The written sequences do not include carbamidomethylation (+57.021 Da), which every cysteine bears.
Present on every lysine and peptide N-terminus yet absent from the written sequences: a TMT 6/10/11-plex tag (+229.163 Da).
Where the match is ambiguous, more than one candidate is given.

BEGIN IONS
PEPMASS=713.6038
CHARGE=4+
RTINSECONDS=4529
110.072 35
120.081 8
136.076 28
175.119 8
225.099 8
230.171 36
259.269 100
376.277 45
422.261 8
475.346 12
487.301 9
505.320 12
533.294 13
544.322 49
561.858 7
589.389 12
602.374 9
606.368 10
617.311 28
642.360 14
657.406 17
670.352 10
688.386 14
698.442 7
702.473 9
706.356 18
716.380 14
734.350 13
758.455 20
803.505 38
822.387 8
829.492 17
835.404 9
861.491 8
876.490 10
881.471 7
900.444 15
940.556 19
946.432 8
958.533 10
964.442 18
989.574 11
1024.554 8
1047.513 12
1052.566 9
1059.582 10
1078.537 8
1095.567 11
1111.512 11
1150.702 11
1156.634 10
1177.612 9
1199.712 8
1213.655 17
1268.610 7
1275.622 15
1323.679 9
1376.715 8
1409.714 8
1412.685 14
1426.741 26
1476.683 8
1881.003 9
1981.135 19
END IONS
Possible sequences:
1. M[Oxidation]YGHTEFINHYGPTEATIGAIAGR (prob. 0.99)
Modifications: oxidation on M1
Mass error: -3.5 ppm
Explained intensity: 41%
Backbone bonds with an ion: 15 of 23
Organism: Bacillus subtilis
Precursor neutral mass: 2850.386 Da
Stretches of unproven order: M1-H4, I8-H10, A20-G23
Identified fragments:
- 110.072: imm(H)
- 120.081: imm(F)
- 136.076: imm(Y)
- 175.119: y1
- 230.171: cleaved tag
- 487.301: y5
- 533.294: b3-CH4SO
- 544.322: y6
- 657.406: y7
- 670.352: b4-CH4SO
- 706.356: a4
- 734.350: b4
- 758.455: y8
- 829.492: y9
- 835.404: b5
- 900.444: b6-CH4SO
- 946.432: b6-H2O
- 958.533: y10
- 964.442: b6
- 1047.513: b7-CH4SO
- 1059.582: y11
- 1111.512: b7
- 1156.634: y12
- 1213.655: y13
- 1376.715: y14

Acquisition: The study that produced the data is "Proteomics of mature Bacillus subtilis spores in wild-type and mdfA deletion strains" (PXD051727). The biological source of the sample is Bacillus subtilis PY79. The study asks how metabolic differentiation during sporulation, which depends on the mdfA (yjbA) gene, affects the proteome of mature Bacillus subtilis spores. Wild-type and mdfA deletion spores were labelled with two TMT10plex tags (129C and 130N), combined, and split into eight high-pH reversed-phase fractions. Cleaved with trypsin. Measured on Orbitrap Fusion.